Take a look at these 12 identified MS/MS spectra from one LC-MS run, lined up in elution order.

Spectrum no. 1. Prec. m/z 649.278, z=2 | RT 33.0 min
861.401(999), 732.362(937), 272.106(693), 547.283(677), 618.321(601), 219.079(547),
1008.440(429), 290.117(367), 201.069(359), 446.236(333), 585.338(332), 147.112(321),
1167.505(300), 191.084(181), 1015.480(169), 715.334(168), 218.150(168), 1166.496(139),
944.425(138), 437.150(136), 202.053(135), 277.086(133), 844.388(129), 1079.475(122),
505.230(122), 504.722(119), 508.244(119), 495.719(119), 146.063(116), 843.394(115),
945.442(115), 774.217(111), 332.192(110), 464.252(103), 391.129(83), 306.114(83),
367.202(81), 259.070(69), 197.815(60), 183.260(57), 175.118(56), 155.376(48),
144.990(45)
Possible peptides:
* MSAM[Oxidation]ENATNNAK 0.99
PTMs: oxidation on M4; Elemental formula: C49H84N16O21S2; Calculated monoisotopic mass: 1296.5438 Da; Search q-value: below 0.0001; Organism: Bdellovibrio bacteriovorus; Residues whose order the peaks leave open: none
Interpreted peaks: y1 147.112, y2 218.150, y3 332.192, y4 446.236, y5 547.283, y6 618.321, y7 732.362, y8 861.401, y9 1008.440, y9^2+ 504.722, y10 1079.475, y11 1166.496, b2 219.079, b3 290.117, b4 437.150, y7-NH3 715.334, y8-H2O 843.394, y9-H2O^2+ 495.719, y10-CH4SO 1015.480, b2-H2O 201.069, b3-H2O 272.106, a2 191.084, int M[Oxidation]E 277.086, int SAM[Oxidation] 306.114, int M[Oxidation]EN 391.129

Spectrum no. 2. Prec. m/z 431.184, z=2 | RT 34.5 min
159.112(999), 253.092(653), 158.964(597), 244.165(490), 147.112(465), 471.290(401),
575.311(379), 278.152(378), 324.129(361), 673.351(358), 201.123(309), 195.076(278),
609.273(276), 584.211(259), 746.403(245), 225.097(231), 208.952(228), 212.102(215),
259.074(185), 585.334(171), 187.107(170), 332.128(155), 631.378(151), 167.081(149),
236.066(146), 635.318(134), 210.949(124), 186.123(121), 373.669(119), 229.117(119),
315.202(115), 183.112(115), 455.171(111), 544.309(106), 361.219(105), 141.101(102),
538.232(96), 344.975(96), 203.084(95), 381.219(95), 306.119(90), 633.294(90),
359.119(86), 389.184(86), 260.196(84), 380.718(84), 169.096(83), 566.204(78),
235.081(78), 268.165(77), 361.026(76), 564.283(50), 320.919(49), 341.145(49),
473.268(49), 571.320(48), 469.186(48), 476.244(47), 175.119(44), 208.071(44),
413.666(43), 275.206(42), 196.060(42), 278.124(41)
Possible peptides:
* DHAMEMK 0.99
PTMs: none; Elemental formula: C34H56N10O12S2; Calculated monoisotopic mass: 860.3521 Da; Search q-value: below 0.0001; Organism: Bdellovibrio bacteriovorus; Residues whose order the peaks leave open: none
Interpreted peaks: y1 147.112, y2 278.152, y4 538.232, y5 609.273, y6^2+ 373.669, b2 253.092, b3 324.129, b4 455.171, b5 584.211, y3-H2O 389.184, b2-H2O 235.081, b3-H2O 306.119, b5-H2O 566.204, a2 225.097, int AME 332.128, int HAME 469.186
Likely co-fragmented peptide: SVEASAAPK, charge 2, m/z 430.23; its peaks: b2 187.107, y2 244.165, y3 315.202, y5 473.268, y6 544.309, y7 673.351

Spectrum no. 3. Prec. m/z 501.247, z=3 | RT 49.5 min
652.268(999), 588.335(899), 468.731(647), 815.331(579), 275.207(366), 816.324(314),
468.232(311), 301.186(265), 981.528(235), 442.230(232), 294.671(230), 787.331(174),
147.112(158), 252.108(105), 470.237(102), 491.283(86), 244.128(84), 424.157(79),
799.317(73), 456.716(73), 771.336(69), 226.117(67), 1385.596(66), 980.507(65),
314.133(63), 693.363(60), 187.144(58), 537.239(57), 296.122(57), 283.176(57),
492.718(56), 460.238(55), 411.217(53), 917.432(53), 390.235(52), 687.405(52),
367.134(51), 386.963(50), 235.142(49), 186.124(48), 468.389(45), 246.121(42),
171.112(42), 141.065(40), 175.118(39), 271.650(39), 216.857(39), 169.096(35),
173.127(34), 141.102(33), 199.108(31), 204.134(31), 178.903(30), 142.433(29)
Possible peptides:
* HNDGLDYVPTDKK 0.99
PTMs: none; Elemental formula: C65H100N18O23; Calculated monoisotopic mass: 1500.7209 Da; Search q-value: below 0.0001; Organism: Escherichia coli; Residues whose order the peaks leave open: H1-N2
Interpreted peaks: y1 147.112, y2 275.207, y3 390.235, y4 491.283, y5 588.335, y5^2+ 294.671, y6 687.405, b2 252.108, b3 367.134, b4 424.157, b5 537.239, b6 652.268, b7 815.331, a7 787.331, int GL 171.112, int PT 199.108, int DK 244.128, int PTD-H2O 296.122, int PTD 314.133, int PTDK 442.230

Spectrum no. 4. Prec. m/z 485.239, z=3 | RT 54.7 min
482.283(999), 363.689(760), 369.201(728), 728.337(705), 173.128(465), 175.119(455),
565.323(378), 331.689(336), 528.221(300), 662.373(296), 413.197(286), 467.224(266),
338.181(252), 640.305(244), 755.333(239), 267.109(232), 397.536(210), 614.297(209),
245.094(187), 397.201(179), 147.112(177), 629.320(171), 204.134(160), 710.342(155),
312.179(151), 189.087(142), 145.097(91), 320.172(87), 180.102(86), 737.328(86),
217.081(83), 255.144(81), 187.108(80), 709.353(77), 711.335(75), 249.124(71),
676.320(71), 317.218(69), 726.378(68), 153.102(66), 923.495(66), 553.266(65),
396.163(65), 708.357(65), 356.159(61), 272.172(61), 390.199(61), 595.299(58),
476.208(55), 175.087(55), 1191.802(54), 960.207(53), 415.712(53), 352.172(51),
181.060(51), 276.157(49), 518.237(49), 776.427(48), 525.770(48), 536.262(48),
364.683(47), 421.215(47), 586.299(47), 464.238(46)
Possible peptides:
* SLHEFNPM[Oxidation]LGHR 0.99
PTMs: oxidation on M8; Elemental formula: C63H96N20O18S; Calculated monoisotopic mass: 1452.6932 Da; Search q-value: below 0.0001; Residues whose order the peaks leave open: S1-H3
Interpreted peaks: y1 175.119, y2 312.179, y3 369.201, y4 482.283, y5 629.320, y6 726.378, y6^2+ 363.689, b3 338.181, b4 467.224, b5 614.297, b6 728.337, b7^2+ 413.197, b11^2+ 640.305, y3-NH3 352.172, y5-CH4SO 565.323, y6-CH4SO 662.373, y6-NH3 709.353, y6-CH4SO^2+ 331.689, b3-H2O 320.172, b6-NH3^2+ 356.159, a2 173.128, a5 586.299, int PM[Oxidation] 245.094, int HE 267.109, int HEFN 528.221

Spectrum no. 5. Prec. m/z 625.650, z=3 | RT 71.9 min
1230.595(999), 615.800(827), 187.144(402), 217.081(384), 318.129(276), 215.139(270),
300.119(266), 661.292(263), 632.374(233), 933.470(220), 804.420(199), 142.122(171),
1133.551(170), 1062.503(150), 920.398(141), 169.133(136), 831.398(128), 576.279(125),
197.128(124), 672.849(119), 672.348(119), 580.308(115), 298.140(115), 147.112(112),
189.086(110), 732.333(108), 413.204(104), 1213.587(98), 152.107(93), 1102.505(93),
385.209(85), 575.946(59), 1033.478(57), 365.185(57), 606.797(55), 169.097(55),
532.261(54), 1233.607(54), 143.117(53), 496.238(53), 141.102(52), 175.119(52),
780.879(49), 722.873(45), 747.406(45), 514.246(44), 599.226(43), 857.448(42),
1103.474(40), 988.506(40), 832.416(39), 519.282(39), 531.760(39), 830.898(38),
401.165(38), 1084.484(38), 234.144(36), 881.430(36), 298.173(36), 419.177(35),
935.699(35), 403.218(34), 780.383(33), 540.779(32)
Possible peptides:
* LTTDTLPAEEGDLRSEK 0.99
PTMs: none; Elemental formula: C78H131N21O32; Calculated monoisotopic mass: 1873.9269 Da; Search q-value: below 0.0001; Organism: Bdellovibrio bacteriovorus; Residues whose order the peaks leave open: R14-E16
Interpreted peaks: y1 147.112, y4 519.282, y5 632.374, y6 747.406, y7 804.420, y8 933.470, y9 1062.503, y9^2+ 531.760, y10 1133.551, y11 1230.595, y11^2+ 615.800, y12^2+ 672.348, y13^2+ 722.873, y14^2+ 780.383, y15^2+ 830.898, y16^2+ 881.430, b2 215.139, b5 532.261, y11-NH3 1213.587, y11-H2O^2+ 606.797, b2-H2O 197.128, b3-H2O 298.173, b4-H2O 413.204, b5-H2O 514.246, a2 187.144, int PA-CO 141.102, int PA 169.097, int TD-CO 189.086, int TD 217.081, int PAE 298.140, int TTD-H2O 300.119, int TTD 318.129, int TTDT 419.177, y12^2+ isotope 672.849, y14^2+ isotope 780.879

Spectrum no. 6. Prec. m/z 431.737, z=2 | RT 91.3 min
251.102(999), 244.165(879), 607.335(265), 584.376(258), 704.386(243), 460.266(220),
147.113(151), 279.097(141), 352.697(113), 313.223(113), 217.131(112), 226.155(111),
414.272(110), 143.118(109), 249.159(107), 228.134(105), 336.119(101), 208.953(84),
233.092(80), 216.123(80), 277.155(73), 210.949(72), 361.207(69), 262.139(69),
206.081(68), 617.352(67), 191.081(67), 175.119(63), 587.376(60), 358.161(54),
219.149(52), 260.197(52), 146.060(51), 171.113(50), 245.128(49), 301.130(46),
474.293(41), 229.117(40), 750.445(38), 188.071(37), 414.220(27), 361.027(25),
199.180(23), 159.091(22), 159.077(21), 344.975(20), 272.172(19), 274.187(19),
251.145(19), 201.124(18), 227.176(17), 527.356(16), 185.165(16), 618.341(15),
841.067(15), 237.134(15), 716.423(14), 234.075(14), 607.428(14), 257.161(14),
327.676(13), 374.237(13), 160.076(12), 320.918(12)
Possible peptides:
* DYGIGIPK 0.99
PTMs: none; Elemental formula: C40H63N9O12; Calculated monoisotopic mass: 861.4596 Da; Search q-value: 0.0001; Organism: Bdellovibrio bacteriovorus; Residues whose order the peaks leave open: D1-Y2, G5-I6
Interpreted peaks: y1 147.113, y2 244.165, y4 414.272, y5 527.356, y6 584.376, b2 279.097, b3 336.119, y2-H2O 226.155, a2 251.102, int GI-CO 143.118, int GI 171.113, int GIG 228.134

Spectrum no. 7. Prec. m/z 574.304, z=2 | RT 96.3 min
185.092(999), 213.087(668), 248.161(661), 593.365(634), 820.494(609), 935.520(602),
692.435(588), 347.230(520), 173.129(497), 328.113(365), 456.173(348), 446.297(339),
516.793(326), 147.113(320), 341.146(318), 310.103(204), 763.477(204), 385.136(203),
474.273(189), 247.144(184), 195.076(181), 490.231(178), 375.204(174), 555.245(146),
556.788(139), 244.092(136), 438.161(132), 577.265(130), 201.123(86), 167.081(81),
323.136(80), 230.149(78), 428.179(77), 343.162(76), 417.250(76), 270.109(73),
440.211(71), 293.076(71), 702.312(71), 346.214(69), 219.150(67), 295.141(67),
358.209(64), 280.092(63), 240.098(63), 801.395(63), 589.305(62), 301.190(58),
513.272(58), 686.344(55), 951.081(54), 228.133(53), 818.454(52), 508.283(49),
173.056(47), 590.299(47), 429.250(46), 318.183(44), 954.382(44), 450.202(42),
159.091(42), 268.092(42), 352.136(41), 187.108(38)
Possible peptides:
* DPDGAVFVVTK 0.99
PTMs: none; Elemental formula: C52H82N12O17; Calculated monoisotopic mass: 1146.5921 Da; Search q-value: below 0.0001; Organism: Bdellovibrio bacteriovorus; Residues whose order the peaks leave open: none
Interpreted peaks: y1 147.113, y2 248.161, y3 347.230, y4 446.297, y5 593.365, y6 692.435, y7 763.477, y8 820.494, y9 935.520, y10^2+ 516.793, b2 213.087, b3 328.113, b4 385.136, b5 456.173, b6 555.245, b7 702.312, y2-H2O 230.149, y10-NH3^2+ 508.283, b2-H2O 195.076, b3-H2O 310.103, b5-H2O 438.161, a2 185.092, a5 428.179, int DG 173.056, int VT-CO 173.129, int VT 201.123, int VF-CO 219.150, int GAV 228.133, int DGA 244.092, int VF 247.144, int PDG 270.109, int AVF 318.183, int PDGA 341.146, int DGAV 343.162, int VFV 346.214, int GAVF 375.204, int AVFV 417.250, int PDGAV 440.211

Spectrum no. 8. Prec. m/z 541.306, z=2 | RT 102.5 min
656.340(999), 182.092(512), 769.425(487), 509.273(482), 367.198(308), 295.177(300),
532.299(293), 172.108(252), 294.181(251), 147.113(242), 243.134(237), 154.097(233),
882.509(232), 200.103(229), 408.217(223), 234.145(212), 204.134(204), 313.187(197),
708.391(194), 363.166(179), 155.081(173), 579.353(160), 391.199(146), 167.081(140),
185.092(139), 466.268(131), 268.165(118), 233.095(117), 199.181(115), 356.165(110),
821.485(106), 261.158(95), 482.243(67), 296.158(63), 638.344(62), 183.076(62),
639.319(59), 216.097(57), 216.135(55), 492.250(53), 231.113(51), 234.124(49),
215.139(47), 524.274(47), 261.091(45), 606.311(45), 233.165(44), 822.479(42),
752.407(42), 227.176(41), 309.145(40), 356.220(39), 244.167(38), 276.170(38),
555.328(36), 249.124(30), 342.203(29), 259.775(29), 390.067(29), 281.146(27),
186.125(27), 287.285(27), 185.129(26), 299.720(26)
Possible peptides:
* QAIIFTNFK 0.99
PTMs: none; Elemental formula: C52H80N12O13; Calculated monoisotopic mass: 1080.5968 Da; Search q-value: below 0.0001; Residues whose order the peaks leave open: Q1-A2, T6-N7
Interpreted peaks: y1 147.113, y2 294.181, y4 509.273, y5 656.340, y6 769.425, y7 882.509, b2 200.103, b3 313.187, y2-H2O 276.170, y3-NH3 391.199, y4-NH3 492.250, y5-NH3 639.319, b2-H2O 182.092, b2-NH3 183.076, b3-H2O 295.177, b3-NH3 296.158, b5-H2O 555.328, a2 172.108, p-H2O^2+ 532.299, int AI 185.129, int II-CO 199.181, int TN 216.097, int II 227.176, int FT-H2O 231.113, int IF-CO 233.165, int FT 249.124, int IF 261.158, int FTN 363.166

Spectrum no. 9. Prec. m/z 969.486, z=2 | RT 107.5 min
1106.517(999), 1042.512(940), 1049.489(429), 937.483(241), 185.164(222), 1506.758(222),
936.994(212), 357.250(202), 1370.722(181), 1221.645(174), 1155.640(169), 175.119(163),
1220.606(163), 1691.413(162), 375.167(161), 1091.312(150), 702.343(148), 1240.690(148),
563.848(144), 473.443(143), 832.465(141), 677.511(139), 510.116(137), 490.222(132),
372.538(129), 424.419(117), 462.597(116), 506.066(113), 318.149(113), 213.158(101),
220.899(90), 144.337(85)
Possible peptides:
* VIGYASQIGPM[Oxidation]TLTDAER 0.90
PTMs: oxidation on M11; Elemental formula: C83H136N22O29S; Calculated monoisotopic mass: 1936.9564 Da; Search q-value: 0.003; Organism: Bdellovibrio bacteriovorus; Residues whose order the peaks leave open: V1-I2, G3-I8, P10-T14, D15-E17
Interpreted peaks: y1 175.119, y4 490.222, y9 1049.489, y10 1106.517, b2 213.158, b8 832.465, y10-CH4SO 1042.512, b7-NH3 702.343, a2 185.164, p-CH4SO^2+ 937.483

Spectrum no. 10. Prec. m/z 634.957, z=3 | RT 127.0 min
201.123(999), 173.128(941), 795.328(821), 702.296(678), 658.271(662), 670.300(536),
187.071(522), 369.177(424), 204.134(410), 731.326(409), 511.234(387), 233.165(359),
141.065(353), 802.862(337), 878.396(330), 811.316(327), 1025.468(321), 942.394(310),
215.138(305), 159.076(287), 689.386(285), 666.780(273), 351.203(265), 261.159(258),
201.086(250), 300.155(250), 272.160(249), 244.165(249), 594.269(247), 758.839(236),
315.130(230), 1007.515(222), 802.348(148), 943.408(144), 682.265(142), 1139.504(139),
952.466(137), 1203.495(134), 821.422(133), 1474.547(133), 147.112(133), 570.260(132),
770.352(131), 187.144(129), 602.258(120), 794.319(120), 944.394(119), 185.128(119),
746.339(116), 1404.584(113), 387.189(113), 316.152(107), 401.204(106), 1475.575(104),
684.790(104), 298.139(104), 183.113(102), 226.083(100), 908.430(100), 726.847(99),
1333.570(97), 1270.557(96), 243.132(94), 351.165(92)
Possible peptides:
* ADLSIAENFFHM[Oxidation]C[Carbamidomethyl]FGK 0.99
PTMs: oxidation on M12 and carbamidomethylation on C13; Elemental formula: C85H123N21O25S2; Calculated monoisotopic mass: 1901.8440 Da; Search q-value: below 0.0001; Residues whose order the peaks leave open: A1-D2, N8-F9
Interpreted peaks: y1 147.112, y2 204.134, y3 351.203, y4 511.234, y5 658.271, y6 795.328, y7 942.394, y9 1203.495, y9^2+ 602.258, y10^2+ 666.780, y11^2+ 702.296, y12^2+ 758.839, y13^2+ 802.348, b2 187.071, b3 300.155, b4 387.189, y5-CH4SO 594.269, y6-CH4SO 731.326, y7-CH4SO 878.396, y8-CH4SO 1025.468, y9-CH4SO 1139.504, y9-CH4SO^2+ 570.260, y11-CH4SO^2+ 670.300, y13-CH4SO^2+ 770.352, b4-H2O 369.177, a2 159.076, a3 272.160, int DLS-H2O 298.139, int AEN 315.130, int DLS 316.152, int SIAE 401.204

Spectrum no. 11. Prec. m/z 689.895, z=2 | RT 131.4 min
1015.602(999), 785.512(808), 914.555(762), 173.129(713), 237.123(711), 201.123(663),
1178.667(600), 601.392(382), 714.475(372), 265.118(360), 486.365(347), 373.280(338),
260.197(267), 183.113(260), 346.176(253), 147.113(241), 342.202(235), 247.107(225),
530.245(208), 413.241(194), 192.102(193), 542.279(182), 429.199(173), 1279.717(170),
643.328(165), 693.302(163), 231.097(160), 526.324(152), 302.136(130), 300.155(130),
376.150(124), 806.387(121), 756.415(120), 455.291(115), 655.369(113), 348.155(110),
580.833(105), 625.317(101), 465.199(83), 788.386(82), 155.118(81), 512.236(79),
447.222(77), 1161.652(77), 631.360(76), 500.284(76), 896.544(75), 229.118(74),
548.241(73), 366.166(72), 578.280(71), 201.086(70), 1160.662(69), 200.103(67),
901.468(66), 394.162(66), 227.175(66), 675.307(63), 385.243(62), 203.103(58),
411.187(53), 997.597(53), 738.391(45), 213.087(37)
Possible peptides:
* VTYTEAIDILLK 0.99
PTMs: none; Elemental formula: C64H107N13O20; Calculated monoisotopic mass: 1377.7755 Da; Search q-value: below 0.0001; Organism: Bdellovibrio bacteriovorus; Residues whose order the peaks leave open: none
Interpreted peaks: y1 147.113, y2 260.197, y3 373.280, y4 486.365, y5 601.392, y6 714.475, y7 785.512, y8 914.555, y9 1015.602, y10 1178.667, y11 1279.717, b2 201.123, y8-H2O 896.544, y9-H2O 997.597, y10-H2O 1160.662, y10-H2O^2+ 580.833, y11-H2O^2+ 631.360, b2-H2O 183.113, b3-H2O 346.176, b4-H2O 447.222, a2 173.129, int EA 201.086, int TE-CO 203.103, int TE-H2O 213.087, int IL 227.175, int ID 229.118, int TE 231.097, int TY-CO 237.123, int TY-H2O 247.107, int TY 265.118, int AID 300.155, int TEA 302.136, int IDI 342.202, int TYT-H2O 348.155, int TYT 366.166, int YTE-H2O 376.150, int YTE 394.162, int AIDI 413.241, int EAID 429.199, int YTEA 465.199

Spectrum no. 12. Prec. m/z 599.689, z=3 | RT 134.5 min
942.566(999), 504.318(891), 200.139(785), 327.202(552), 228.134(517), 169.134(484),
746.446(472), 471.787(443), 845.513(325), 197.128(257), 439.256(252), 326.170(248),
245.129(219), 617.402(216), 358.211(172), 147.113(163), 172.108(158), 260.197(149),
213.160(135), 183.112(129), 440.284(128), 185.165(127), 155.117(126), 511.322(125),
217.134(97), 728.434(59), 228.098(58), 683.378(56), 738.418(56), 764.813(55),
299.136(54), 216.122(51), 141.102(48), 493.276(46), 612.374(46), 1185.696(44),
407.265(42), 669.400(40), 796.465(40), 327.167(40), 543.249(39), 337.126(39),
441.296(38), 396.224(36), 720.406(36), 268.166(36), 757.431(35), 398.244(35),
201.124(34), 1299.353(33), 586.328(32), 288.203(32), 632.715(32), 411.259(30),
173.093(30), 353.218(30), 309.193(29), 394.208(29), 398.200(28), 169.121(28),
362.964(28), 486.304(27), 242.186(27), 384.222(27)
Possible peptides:
* NIVIATGSVPVELPFLK 0.99
PTMs: none; Elemental formula: C85H141N19O23; Calculated monoisotopic mass: 1796.0448 Da; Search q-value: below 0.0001; Residues whose order the peaks leave open: N1-I2, G7-V9
Interpreted peaks: y1 147.113, y2 260.197, y3 407.265, y4 504.318, y5 617.402, y6 746.446, y7 845.513, y8 942.566, y8^2+ 471.787, y11 1185.696, b2 228.134, b3 327.202, b4 440.284, b5 511.322, b6 612.374, y2-H2O 242.186, y4-H2O 486.304, y6-H2O 728.434, b3-H2O 309.193, b8-H2O 738.418, a2 200.139, int VP-CO 169.134, int AT 173.093, int IV-CO 185.165, int VP 197.128, int IV 213.160, int PF-CO 217.134, int PF 245.129, int PVE 326.170, int LPF 358.211, int PVEL 439.256, int PVELPF 683.378

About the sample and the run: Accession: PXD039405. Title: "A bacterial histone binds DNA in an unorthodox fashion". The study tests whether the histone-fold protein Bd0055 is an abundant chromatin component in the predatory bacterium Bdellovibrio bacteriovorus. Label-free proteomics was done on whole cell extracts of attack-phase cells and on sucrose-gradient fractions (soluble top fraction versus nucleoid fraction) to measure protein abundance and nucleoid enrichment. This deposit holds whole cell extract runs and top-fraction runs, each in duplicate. Protein cleavage by trypsin. Fragmentation used: HCD.